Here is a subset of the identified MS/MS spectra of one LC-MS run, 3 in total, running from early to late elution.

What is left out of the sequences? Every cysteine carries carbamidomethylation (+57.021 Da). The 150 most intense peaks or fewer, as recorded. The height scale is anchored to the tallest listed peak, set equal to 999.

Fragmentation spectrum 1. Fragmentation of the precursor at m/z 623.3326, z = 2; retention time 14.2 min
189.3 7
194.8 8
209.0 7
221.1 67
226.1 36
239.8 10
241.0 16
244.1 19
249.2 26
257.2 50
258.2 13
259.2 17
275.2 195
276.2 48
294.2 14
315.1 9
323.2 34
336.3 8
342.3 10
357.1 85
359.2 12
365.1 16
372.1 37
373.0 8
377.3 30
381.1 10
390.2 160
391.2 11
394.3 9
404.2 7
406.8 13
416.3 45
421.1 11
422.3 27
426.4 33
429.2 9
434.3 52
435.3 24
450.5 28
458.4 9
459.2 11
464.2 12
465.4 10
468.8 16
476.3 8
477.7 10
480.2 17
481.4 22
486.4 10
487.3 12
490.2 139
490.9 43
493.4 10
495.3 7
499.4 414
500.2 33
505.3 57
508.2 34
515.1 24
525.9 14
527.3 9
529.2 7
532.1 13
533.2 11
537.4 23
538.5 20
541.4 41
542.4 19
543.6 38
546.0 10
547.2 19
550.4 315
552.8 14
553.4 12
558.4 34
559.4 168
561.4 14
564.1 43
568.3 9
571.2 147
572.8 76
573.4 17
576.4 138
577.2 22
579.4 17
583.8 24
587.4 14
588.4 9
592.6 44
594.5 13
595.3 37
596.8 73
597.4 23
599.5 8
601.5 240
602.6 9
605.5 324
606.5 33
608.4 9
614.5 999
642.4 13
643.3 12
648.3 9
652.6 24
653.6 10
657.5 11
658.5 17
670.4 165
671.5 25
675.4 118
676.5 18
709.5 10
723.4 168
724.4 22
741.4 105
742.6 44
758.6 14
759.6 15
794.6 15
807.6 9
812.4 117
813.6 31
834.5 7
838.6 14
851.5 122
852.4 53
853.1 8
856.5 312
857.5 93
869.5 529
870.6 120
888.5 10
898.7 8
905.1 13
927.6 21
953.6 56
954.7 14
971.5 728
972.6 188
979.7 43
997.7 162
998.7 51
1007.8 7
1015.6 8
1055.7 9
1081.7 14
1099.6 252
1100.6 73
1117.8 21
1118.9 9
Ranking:
1) TFKGHVADDKK, 99%
Fragment matches:
275.2	y2
390.2	y3
505.3	y4
576.4	y5
675.4	y6
812.4	y7
869.5	y8
997.7	y9
499.4	y9(2+)
249.2	b2
377.3	b3
434.3	b4
571.2	b5
670.4	b6
741.4	b7
856.5	b8
971.5	b9
1099.6	b10
550.4	b10(2+)
257.2	y2-18
558.4	y5-18
851.5	y8-18
979.7	y9-18
416.3	b4-18
723.4	b7-18
953.6	b9-18
221.1	a2
614.5	precursor-18(2+)
391.2	y3 M+1
577.2	y5 M+1
671.5	b6 M+1
676.5	y6 M+1
742.6	b7 M+1
813.6	y7 M+1
857.5	b8 M+1
870.6	y8 M+1
954.7	b9-18 M+1
972.6	b9 M+1
998.7	y9 M+1
1100.6	b10 M+1

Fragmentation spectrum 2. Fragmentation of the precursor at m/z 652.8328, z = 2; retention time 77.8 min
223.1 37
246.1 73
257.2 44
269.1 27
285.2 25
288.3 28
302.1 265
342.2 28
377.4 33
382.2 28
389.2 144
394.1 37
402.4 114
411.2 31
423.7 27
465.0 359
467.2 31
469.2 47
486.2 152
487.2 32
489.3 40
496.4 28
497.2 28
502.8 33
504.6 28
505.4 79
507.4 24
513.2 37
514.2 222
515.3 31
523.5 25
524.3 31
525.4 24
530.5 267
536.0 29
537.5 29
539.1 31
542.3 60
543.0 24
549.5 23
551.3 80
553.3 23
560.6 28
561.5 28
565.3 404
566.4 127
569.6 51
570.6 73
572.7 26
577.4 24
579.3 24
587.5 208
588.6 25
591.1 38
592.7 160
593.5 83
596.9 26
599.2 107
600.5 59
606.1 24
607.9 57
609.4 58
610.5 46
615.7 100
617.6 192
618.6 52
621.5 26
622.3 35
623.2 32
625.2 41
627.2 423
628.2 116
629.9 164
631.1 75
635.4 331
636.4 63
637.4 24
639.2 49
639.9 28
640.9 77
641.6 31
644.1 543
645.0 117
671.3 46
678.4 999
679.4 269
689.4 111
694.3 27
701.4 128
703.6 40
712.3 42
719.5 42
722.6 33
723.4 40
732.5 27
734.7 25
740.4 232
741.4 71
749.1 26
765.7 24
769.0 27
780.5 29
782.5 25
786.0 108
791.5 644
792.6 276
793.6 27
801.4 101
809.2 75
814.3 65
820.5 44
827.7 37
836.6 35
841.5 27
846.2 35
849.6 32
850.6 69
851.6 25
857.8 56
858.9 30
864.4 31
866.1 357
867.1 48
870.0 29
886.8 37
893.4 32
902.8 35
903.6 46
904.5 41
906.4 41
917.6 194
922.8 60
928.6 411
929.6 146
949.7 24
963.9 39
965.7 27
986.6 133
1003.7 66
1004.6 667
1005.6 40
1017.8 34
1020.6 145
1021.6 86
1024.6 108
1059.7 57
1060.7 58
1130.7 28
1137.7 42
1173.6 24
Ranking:
1) MNMHILYNLR, 99%
Fragment matches:
402.4	y3
565.3	y4
678.4	y5
791.5	y6
928.6	y7
465.0	y7(2+)
530.5	y8(2+)
1173.6	y9
587.5	y9(2+)
246.1	b2
514.2	b4
627.2	b5
740.4	b6
723.4	b6-17
486.2	a4
644.1	precursor-18(2+)
515.3	b4 M+1
566.4	y4 M+1
628.2	b5 M+1
679.4	y5 M+1
741.4	b6 M+1
792.6	y6 M+1
929.6	y7 M+1

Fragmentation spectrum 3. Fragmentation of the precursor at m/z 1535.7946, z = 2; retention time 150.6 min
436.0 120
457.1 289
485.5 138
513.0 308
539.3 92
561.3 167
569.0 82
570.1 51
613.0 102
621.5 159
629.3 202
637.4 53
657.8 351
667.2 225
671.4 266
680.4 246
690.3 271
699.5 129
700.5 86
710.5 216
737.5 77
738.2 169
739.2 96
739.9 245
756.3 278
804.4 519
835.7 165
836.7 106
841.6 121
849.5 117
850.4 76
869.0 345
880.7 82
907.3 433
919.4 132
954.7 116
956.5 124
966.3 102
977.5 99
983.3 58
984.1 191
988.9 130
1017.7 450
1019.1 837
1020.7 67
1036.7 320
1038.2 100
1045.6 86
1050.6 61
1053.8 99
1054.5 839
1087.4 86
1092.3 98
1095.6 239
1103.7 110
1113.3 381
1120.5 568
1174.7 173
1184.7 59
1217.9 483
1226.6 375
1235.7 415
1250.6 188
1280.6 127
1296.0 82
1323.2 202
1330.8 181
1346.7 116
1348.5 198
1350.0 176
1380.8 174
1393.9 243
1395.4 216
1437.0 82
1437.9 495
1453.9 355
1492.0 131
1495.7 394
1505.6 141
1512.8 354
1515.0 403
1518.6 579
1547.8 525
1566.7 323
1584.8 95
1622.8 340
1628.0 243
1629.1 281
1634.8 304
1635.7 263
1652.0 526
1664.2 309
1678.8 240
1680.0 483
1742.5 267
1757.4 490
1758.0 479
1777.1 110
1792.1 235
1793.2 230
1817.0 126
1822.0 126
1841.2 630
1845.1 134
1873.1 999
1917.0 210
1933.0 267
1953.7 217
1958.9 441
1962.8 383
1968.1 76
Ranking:
1) AVENVNEIIAPEIIEGEFSVLDQVSIDK, 90%
Fragment matches:
561.3	y5
804.4	y7
1103.7	y10
1250.6	y11
1437.0	y13
1678.8	y15
1792.1	y16
513.0	b5
756.3	b7
1505.6	b14
1634.8	b15
1968.1	b18
671.4	y6-18
738.2	b7-18
841.6	a8
739.2	b7-18 M+1
1635.7	b15 M+1
1793.2	y16 M+1

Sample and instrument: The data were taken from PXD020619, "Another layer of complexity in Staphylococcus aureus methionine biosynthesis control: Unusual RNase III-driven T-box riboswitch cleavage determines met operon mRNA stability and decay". The sample is from Staphylococcus aureus subsp. aureus str. Newman. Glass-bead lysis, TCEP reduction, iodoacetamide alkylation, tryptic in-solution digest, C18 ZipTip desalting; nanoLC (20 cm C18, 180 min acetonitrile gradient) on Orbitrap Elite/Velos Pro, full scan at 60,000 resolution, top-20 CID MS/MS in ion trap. The enzyme used for digestion was trypsin. Fragment ions were generated by CID. The fragment scans are low resolution (about ±0.5 m/z).